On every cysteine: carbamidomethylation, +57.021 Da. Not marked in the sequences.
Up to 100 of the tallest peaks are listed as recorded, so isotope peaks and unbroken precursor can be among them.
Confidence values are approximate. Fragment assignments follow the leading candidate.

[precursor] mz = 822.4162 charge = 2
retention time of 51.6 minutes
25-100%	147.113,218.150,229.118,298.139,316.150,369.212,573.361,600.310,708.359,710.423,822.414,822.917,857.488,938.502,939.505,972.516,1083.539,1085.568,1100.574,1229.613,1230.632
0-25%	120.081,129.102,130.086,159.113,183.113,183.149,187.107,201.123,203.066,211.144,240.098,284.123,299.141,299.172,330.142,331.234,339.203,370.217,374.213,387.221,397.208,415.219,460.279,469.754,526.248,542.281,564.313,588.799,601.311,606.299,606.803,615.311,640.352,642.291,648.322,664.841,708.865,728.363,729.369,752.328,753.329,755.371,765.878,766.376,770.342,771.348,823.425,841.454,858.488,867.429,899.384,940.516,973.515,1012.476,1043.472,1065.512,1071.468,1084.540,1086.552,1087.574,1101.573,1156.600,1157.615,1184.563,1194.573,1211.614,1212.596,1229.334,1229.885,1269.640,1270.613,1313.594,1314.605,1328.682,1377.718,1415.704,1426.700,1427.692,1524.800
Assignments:
147.11	y1
218.15	y2
331.23	y3
460.28	y4
573.36	y5
710.42	y6
857.49	y7
972.52	y8
1100.57	y9
1229.61	y10
615.31	y10^2
1328.68	y11
664.84	y11^2
1415.70	y12
708.36	y12^2
765.88	y13^2
229.12	b2
316.15	b3
415.22	b4
1071.47	b9
1184.56	b10
1313.59	b11
1426.70	b12
129.10	y1-18
130.09	y1-17
1083.54	y9-17
542.28	y9-17^2
1211.61	y10-18
1212.60	y10-17
606.30	y10-18^2
298.14	b3-18
397.21	b4-18
526.25	b5-18
201.12	a2
387.22	a4
1043.47	a9
822.41	prec^2
159.11	int SV-28
187.11	int SV
203.07	int DS
120.08	imm(F)
299.14	b3-18 M+1
606.80	y10-18^2 M+1
708.87	y12^2 M+1
766.38	y13^2 M+1
822.92	prec^2 M+1
823.43	prec^2 M+2
858.49	y7 M+1
973.52	y8 M+1
1084.54	y9-17 M+1
1101.57	y9 M+1
1314.61	b11 M+1
1427.69	b12 M+1
Sequence: LDSVEQDFHLEIAK (very strong, 99%)
Elemental formula: C73H114N18O25
Precursor mass error: -1.5 ppm
Protein match: Twinfilin-2 (TWF2, Q6IBS0)
Residues: 280-293
Precursor neutral mass: 1642.818 Da
Order not fixed by the main ion series: none

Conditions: Sample species: Homo sapiens. Acquired with HCD fragmentation.